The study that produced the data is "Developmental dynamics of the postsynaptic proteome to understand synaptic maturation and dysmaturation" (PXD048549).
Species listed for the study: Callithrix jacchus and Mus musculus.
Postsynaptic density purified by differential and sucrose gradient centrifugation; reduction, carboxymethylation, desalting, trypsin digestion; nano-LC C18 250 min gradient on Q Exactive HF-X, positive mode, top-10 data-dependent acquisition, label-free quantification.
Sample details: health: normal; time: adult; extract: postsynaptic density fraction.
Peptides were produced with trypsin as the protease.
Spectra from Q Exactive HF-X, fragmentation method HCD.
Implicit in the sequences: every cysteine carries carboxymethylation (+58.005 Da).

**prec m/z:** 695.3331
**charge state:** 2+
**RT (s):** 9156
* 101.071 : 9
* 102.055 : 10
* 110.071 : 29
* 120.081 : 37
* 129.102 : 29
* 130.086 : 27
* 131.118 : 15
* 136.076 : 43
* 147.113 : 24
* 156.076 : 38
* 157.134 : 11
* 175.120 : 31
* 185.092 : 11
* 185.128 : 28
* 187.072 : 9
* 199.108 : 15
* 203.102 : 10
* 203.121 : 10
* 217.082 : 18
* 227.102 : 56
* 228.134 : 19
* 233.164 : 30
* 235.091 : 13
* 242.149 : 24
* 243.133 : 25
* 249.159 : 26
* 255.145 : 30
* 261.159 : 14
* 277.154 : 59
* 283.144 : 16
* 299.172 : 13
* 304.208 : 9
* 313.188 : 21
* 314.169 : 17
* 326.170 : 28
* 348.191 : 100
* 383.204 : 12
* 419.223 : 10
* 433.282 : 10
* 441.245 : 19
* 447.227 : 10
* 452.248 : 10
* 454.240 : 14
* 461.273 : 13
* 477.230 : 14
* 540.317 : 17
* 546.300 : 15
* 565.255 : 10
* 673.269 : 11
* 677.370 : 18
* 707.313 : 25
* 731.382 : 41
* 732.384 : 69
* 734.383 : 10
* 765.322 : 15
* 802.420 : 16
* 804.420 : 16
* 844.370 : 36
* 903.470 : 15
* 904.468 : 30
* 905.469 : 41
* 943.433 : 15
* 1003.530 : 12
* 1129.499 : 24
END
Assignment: FLGEVHCGTNVR
Chance of being right: 0.99
Calculated mass: 1388.6507 Da
Precursor mass error: +0.7 ppm
Cleavages seen: 6 of 11
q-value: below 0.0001
Precursor neutral mass: 1388.652 Da
Peak assignments: 120.081: F immonium | 844.370: b(7) | 175.120: y(1) | 233.164: a(2) | 110.071: H immonium | 707.313: y(6) | 1129.499: y(10) | 943.433: y(8) | 546.300: b(5) | 261.159: b(2) | 565.255: y(10)(2+) | 447.227: b(4) | 102.055: E immonium